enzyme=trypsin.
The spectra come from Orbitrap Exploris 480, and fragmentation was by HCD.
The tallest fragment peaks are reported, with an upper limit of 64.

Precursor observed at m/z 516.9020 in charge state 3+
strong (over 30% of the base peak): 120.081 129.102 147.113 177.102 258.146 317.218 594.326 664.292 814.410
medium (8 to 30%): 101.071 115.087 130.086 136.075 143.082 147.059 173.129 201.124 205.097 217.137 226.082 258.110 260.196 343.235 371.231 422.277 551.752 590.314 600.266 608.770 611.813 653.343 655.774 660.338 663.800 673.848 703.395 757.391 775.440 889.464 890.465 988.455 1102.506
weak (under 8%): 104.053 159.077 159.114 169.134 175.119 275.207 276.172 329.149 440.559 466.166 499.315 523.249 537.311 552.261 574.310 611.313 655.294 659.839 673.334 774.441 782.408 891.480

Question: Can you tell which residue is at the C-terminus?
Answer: Lysine, written K.

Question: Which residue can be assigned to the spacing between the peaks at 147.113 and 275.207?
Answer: The gap comes to 128.094. The residue that fits is lysine (K), residue mass 128.095.

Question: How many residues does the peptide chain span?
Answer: A total of 14 residues.

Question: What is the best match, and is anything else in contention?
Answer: GFQNGGC(pam)GYGDFKK [probable]

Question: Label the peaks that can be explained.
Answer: 147.113 is y1; 275.207 is y2; 422.277 is y3; 537.311 is y4; 594.326 is y5; 757.391 is y6; 814.410 is y7; 988.455 is y8; 523.249 is y9^2+; 1102.506 is y10; 551.752 is y10^2+; 608.770 is y11^2+; 205.097 is b2; 129.102 is y1-H2O; 130.086 is y1-NH3; 600.266 is y11-NH3^2+; 663.800 is y12-H2O^2+; 664.292 is y12-NH3^2+; 177.102 is a2; 276.172 is int. FK; 101.071 is Imm-Q; 120.081 is Imm-F; 136.075 is Imm-Y

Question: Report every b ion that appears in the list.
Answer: b2.

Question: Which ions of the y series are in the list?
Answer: y1, y2, y3, y4, y5, y6, y7, y8, y9, y10 and y11.

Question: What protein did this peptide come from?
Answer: Tryptophan--tRNA ligase (trpS, B2ULC6), residues 252 to 265.

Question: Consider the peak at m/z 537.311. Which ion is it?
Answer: For m/z 537.311, the assignment is y4: the last 4 residues (DFKK), charge 1+.